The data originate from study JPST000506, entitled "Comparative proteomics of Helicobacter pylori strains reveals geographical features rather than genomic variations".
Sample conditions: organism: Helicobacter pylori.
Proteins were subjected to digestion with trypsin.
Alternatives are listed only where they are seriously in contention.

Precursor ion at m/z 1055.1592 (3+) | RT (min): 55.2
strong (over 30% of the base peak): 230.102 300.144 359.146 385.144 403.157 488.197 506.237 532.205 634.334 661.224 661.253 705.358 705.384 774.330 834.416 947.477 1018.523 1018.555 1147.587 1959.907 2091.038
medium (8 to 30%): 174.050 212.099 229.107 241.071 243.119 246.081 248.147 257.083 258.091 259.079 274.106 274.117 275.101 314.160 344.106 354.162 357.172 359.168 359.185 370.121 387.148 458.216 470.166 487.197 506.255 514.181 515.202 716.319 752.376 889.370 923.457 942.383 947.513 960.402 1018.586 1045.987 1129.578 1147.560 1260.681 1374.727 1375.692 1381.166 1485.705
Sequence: [Acetyl]-MTQEELDALMNGGDLENLEALEAKEETK (confidence 0.99)
Molecular formula: C131H215N33O53S2 | Monoisotopic mass: 3162.4584 Da | Precursor mass error: -0.8 ppm | Intensity explained: 42% | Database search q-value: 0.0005
Peak annotations: 275.101 is b(2); 403.157 is b(3); 488.197 is int TQEE; 506.237 is y(4); 532.205 is b(4); 634.334 is y(5); 661.253 is b(5); 705.384 is y(6); 752.376 is y(13)++; 774.330 is b(6); 834.416 is y(7); 889.370 is b(7); 923.457 is y(17)++; 942.383 is b(8)-H2O; 947.513 is y(8); 960.402 is b(8); 1018.555 is y(9); 1045.987 is y(19)++; 1129.578 is y(10)-H2O; 1147.587 is y(10); 1260.681 is y(11); 1374.727 is y(12); 1381.166 is y(25)++